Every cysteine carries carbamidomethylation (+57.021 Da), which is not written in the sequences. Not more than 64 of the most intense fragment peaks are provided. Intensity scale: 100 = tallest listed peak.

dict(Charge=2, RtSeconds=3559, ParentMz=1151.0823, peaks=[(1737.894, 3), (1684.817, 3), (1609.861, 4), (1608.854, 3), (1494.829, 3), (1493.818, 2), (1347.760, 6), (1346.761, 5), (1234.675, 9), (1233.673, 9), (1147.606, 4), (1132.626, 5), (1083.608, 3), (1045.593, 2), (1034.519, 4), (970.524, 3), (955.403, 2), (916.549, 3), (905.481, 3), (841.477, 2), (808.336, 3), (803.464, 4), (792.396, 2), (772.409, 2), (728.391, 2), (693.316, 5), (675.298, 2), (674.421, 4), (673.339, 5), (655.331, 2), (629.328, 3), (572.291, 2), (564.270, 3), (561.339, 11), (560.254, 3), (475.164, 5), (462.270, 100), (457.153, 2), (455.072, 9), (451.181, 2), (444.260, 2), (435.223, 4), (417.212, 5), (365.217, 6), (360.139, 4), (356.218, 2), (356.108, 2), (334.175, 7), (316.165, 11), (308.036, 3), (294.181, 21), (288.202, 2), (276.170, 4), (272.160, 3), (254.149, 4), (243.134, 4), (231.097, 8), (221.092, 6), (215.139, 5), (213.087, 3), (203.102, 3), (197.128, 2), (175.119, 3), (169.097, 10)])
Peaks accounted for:
169.097,int. PA
197.128,int. VP
203.102,int. TE-28
213.087,int. TE-18
215.139,int. IT
221.092,b2
231.097,int. TE
243.134,int. EL
254.149,int. GIT-18
272.160,int. GIT
276.170,y2-18
294.181,y2
316.165,b3-18
334.175,b3
356.218,int. LEL
360.139,int. TEE
365.217,y3
417.212,b4-18
435.223,b4
444.260,y4-18
462.270,y4
475.164,int. TEED
561.339,y5
564.270,b5
674.421,y6
675.298,b6-18
803.464,y7
808.336,b7
916.549,y8
955.403,b8
1045.593,y9
1132.626,y10
1233.673,y11
1234.675,y11 13C
1346.761,y12
1347.760,y12 13C
1493.818,y13
1494.829,y13 13C
1608.854,y14
1609.861,y14 13C
1737.894,y15
Sequence: YGITEEDFLTSELELVPAFK
Match probability: 0.99
Modifications: none; Molecular formula: C107H161N21O35; Intensity explained: 81%; Cleavages seen: 17 of 19; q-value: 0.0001; From protein: M18 family aminopeptidase (apeA, L7VNQ9); Organism: Thermoclostridium stercorarium; Precursor neutral mass: 2300.150 Da

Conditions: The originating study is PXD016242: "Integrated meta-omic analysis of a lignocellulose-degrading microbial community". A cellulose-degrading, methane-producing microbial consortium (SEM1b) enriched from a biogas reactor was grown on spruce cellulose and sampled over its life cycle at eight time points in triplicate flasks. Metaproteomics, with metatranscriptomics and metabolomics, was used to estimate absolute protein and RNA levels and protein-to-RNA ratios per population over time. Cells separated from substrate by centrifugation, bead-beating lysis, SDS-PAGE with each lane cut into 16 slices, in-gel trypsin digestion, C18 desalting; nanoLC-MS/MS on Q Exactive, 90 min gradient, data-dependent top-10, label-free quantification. The proteins underwent trypsin digestion. Spectra were recorded on Q Exactive using HCD fragmentation.